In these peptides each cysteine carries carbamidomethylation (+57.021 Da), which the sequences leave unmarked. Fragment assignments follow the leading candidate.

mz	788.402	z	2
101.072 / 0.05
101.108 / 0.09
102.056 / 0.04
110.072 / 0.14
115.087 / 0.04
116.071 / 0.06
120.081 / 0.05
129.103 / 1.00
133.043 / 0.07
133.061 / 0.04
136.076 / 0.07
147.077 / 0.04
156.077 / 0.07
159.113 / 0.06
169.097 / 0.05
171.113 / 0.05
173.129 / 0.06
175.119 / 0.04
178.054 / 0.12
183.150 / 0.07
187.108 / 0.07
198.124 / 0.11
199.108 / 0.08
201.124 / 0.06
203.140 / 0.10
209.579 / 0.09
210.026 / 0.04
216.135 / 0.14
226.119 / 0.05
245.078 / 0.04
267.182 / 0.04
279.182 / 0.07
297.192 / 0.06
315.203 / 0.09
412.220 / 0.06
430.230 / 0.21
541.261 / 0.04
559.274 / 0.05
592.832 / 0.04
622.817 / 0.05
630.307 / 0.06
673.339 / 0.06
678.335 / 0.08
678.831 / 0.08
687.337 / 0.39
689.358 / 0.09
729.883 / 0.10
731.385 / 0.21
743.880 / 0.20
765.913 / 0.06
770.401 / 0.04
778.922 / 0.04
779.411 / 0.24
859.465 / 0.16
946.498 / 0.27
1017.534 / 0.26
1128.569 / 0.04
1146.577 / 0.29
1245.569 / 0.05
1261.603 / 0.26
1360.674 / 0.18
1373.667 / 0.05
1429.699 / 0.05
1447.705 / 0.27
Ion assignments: y2 +IA (203.14) | y6 (689.36) | y8 +GI (859.47) | y9 +S (946.50) | y10 +A (1017.53) | y11 +E (1146.58) | y12 +D (1261.60) | y13 +V (1360.67) | y14 +S (1447.71) | b2 +KS (216.14) | b3 +V (315.20) | b4 +D (430.23) | b5 +E (559.27) | b6 +A (630.31) | b12++ (622.82) | b13 +E (1373.67) | b13++ (687.34) | b14++ +I (743.88) | y11-H2O (1128.57) | y14-H2O (1429.70) | b2-H2O (198.12) | b2-NH3 (199.11) | b3-H2O (297.19) | b4-H2O (412.22) | b5-H2O (541.26) | b13-H2O++ (678.34) | b13-NH3++ (678.83) | a1 (101.11) | SV-CO internal (159.11) | SV-H2O internal (169.10) | GI internal (171.11) | SV internal (187.11) | DE internal (245.08) | imm. E (102.06)
Candidate sequences:
  KSVDEASGIRNSEIA (prob. 99%)
Mods: none; Calculated monoisotopic mass: 1574.7900 Da; Share of listed intensity explained: 57%; Backbone bonds with an ion: 11 of 14; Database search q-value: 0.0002; Residues the ladder does not order: G8-I9, R10-S12

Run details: The sample was obtained from Macrostomum lignano. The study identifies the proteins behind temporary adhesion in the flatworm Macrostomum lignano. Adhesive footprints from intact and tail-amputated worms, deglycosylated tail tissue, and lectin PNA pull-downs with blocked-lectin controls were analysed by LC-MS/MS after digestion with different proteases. Conditions of this sample: strain: DV1; material: tail tissue; extract: deglycosylated. The digesting enzyme was Lys-N. Peptides were fragmented with HCD and the spectra were recorded on Q Exactive.